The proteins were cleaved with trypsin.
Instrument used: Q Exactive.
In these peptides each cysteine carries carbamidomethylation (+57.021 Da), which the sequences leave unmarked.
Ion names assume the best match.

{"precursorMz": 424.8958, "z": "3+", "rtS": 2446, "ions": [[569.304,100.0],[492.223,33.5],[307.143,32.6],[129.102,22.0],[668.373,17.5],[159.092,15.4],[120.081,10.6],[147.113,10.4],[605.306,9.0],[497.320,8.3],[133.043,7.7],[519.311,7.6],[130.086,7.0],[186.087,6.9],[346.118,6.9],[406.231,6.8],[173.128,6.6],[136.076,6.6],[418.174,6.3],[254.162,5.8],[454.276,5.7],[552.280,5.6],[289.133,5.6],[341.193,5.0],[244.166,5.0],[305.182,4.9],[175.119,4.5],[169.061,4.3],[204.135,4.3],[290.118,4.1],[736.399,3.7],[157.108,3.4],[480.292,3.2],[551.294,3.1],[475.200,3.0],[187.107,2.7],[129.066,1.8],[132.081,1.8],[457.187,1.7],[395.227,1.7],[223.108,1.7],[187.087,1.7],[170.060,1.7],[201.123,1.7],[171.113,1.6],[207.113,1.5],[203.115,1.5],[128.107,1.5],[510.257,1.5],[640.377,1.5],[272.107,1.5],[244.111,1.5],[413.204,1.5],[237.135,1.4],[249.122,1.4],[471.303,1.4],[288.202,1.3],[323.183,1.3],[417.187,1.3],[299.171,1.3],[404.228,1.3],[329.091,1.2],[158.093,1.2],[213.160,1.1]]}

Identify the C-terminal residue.
Lysine, symbol K.

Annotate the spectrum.
129.102 y1-H2O
130.086 y1-NH3
133.043 immonium C(cam)
147.113 y1
158.093 int(GQ-CO)
171.113 int(IG)
173.128 int(SL-CO)
186.087 int(GQ)
201.123 int(SL)
213.160 int(VI)
237.135 b2-NH3
254.162 b2
289.133 y2-H2O
290.118 y2-NH3
299.171 int(IGQ)
307.143 y2
323.183 b3-H2O
341.193 b3
346.118 int(GQC)
413.204 int(PSLD)
418.174 y3-NH3
454.276 b4
475.200 y4-NH3
492.223 y4
551.294 b5-H2O
552.280 b5-NH3
569.304 b5
605.306 y5
640.377 a6
668.373 b6

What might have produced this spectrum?
* RPSLDVIGQCK [0.99]

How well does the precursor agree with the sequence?
With a calculated m/z of 424.8958, the error comes to 0.0 ppm.

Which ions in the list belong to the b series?
b2, b3, b4, b5 and b6.

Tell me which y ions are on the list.
y1, y2, y4 and y5.